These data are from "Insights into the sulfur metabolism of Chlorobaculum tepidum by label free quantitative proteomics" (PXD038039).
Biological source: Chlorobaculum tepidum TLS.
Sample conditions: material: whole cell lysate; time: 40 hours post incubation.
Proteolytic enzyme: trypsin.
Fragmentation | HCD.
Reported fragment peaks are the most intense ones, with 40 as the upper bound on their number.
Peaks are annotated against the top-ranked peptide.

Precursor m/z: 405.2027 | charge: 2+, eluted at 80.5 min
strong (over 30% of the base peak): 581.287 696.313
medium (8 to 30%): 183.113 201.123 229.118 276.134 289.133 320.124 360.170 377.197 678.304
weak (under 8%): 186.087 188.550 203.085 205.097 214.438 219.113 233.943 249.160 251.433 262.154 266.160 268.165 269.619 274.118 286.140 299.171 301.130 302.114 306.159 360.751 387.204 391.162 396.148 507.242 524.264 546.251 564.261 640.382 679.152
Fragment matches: y2 +MR (306.159) | y3 +A (377.197) | y4 +F (524.264) | y5 +G (581.287) | y6 +D (696.313) | b2 +LD (229.118) | b3 +G (286.140) | y2-NH3 (289.133) | y3-NH3 (360.170) | y4-NH3 (507.242) | y5-NH3 (564.261) | y6-H2O (678.304) | a2 (201.123) | int AM (203.085) | int GF (205.097) | int FA (219.113) | int GFA (276.134) | int DGF (320.124) | int DGFA (391.162)
Leading candidate: LDGFAMR - very high
Mods: none
Mass error: +0.8 ppm
Order not fixed by the main ion series: M6-R7